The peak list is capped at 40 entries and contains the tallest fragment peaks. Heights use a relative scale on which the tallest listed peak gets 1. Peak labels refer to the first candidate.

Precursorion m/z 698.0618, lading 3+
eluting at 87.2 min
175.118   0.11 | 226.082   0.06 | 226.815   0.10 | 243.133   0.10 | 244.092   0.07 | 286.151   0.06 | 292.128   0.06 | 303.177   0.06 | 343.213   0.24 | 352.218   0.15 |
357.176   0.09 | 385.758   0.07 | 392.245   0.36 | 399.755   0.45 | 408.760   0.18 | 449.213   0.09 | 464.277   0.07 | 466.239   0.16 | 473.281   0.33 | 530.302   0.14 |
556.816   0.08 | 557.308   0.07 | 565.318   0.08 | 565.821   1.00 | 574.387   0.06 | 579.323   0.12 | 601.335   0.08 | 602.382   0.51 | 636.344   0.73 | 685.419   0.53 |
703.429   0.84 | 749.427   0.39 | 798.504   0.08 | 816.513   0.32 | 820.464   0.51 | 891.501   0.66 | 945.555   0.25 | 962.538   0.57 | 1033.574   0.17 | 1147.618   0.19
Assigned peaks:
  175.118 y1
  303.177 y2
  466.239 y3
  579.323 y4
  636.344 y5
  749.427 y6
  820.464 y7
  891.501 y8
  962.538 y9
  1033.574 y10
  1147.618 y11
  392.245 b1
  602.382 b3
  703.429 b4
  816.513 b5
  945.555 b6
  286.151 y2-NH3
  449.213 y3-NH3
  685.419 b4-H2O
  798.504 b5-H2O
  574.387 a3
  226.082 int(EN-H2O)
  243.133 int(LE)
  244.092 int(EN)
  292.128 int(YQ)
  357.176 int(LEN)
Top hit: [TMTpro]-SPLTLENAAAALGIYQR (very strong)
Modified residues: a TMTpro tag on the N-terminus
Formula: C87[13C]7H155N23[15N]2O28
Monoisotopic mass: 2091.1649 Da
Precursor error: -0.6 ppm
Intensity explained: 70%
Bonds covered: 15 of 16
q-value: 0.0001
Precursor neutral mass: 2091.164 Da
Order not shown by the fragments: P2-L3

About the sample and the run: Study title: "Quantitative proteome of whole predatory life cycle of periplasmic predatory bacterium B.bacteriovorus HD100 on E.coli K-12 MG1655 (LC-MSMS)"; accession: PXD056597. Organism of origin: Bdellovibrio bacteriovorus HD100. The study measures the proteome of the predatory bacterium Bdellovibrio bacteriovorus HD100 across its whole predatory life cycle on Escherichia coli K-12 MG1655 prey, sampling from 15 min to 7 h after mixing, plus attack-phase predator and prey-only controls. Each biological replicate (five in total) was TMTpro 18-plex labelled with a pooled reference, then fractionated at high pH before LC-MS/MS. Recorded for this sample: strain: HD100 and K-12 MG1655; material: cell pellet; genotype: wild type; medium: Ca/HEPES buffer. Proteolysis was carried out with trypsin. These spectra were measured on Orbitrap Fusion Lumos.